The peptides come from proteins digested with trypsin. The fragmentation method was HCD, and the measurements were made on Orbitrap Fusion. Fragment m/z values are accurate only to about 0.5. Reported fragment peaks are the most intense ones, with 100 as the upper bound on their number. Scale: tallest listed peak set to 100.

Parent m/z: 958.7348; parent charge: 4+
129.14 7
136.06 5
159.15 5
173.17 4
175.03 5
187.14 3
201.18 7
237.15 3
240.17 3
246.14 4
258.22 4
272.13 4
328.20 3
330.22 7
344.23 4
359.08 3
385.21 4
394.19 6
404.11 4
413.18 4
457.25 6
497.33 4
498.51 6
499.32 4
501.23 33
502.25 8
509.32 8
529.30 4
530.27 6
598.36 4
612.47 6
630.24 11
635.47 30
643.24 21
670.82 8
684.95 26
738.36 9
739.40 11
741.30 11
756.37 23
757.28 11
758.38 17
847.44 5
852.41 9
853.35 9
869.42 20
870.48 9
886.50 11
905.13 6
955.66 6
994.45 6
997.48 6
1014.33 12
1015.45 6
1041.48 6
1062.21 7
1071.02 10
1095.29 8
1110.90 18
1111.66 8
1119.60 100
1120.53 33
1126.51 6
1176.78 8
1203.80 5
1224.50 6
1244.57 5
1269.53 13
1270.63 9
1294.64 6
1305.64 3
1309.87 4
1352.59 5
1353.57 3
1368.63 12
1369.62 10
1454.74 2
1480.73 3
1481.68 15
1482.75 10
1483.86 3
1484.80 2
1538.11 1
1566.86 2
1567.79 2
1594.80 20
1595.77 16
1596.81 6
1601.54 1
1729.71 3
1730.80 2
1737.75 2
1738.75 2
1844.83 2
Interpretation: AEELAEERILDVLIPPAKNN(deam)WGQTEQQQEPSAAR 40%; else AEELAEERILDVLIPPAKN(deam)NWGQTEQQQEPSAAR 35%; else AEELAEERILDVLIPPAKNNWGQ(deam)TEQQQEPSAAR 20%
The site of the modification is ambiguous.
What each peak is for the leading candidate: y1 175.03, y2 246.14, y4 404.11, y5 501.23, y5 iso1 502.25, y6 630.24, b11²⁺ 635.47, b6 643.24, b12²⁺ 684.95, y7-NH3 or b13²⁺ 741.30, y7 758.38, y8-NH3 869.42, y8-NH3 iso1 870.48, y8 886.50, b18²⁺ 994.45, y9-NH3 997.48, y9 1014.33, y9 iso1 1015.45, b9 1041.48, y19²⁺ 1071.02, y20²⁺ 1119.60, y11 1244.57, b11 1269.53, b11 iso1 1270.63, b23²⁺ 1294.64, b12 1368.63, b12 iso1 1369.62, b13 1481.68, b13 iso1 1482.75, a14 1566.86, b14 1594.80, b14 iso1 1595.77, y16 1844.83